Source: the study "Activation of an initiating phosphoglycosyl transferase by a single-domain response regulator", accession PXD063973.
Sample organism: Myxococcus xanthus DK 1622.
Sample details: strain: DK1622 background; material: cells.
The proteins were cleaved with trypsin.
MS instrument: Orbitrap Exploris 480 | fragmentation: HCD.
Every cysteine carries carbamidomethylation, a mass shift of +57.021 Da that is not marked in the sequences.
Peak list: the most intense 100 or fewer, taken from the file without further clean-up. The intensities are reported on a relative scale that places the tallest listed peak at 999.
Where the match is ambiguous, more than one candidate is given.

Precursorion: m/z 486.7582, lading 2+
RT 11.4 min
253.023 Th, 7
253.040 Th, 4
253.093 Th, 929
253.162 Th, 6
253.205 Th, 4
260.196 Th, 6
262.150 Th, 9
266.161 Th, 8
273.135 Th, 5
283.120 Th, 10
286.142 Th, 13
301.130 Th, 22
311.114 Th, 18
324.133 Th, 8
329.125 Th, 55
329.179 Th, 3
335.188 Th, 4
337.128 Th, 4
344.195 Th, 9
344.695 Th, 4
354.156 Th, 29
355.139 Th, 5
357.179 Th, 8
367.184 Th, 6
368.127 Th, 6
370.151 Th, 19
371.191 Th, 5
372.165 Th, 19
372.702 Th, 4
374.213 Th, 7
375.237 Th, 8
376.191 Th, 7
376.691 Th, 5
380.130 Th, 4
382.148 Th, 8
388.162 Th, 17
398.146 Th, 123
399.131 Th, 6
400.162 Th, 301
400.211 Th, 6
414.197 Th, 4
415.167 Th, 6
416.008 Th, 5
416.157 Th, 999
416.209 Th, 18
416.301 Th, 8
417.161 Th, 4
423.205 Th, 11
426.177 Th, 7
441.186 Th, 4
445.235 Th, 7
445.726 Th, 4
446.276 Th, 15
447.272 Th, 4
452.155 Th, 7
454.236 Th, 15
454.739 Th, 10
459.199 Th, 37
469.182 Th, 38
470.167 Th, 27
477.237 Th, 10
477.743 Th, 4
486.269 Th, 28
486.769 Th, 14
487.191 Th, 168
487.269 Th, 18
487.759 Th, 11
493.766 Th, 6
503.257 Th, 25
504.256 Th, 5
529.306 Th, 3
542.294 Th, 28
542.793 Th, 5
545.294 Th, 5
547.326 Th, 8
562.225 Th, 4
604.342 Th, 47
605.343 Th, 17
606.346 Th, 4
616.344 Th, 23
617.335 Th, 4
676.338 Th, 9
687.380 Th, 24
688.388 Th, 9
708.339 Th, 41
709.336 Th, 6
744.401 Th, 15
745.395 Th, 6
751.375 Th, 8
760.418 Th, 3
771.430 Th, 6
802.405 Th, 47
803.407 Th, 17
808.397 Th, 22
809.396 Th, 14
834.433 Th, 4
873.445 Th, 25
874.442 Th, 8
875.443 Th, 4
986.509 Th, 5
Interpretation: VADAIEAQR (good, 90%)
Modified residues: none; Elemental formula: C40H69N13O15; Theoretical neutral mass: 971.5036 Da; Precursor error: -1.8 ppm; Explained intensity: 6%; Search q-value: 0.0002
Matched peaks: 286.14 b3+, 335.19 y6-H2O++, 344.20 y6++, 344.70 y6++ 13C, 357.18 b4+, 374.21 y3+, 503.26 y4+, 504.26 y4+ 13C, 616.34 y5+, 687.38 y6+, 688.39 y6+ 13C, 802.41 y7+, 803.41 y7+ 13C, 873.45 y8+, 874.44 y8+ 13C, 875.44 y8+ 13C2
Likely co-fragmented peptide: YGM[Oxidation]GTAISR (2+, m/z 486.23): 262.15 y2+, 368.13 b3+, 375.24 y3+, 446.28 y4+, 604.34 y6+, 751.38 y7+, 808.40 y8+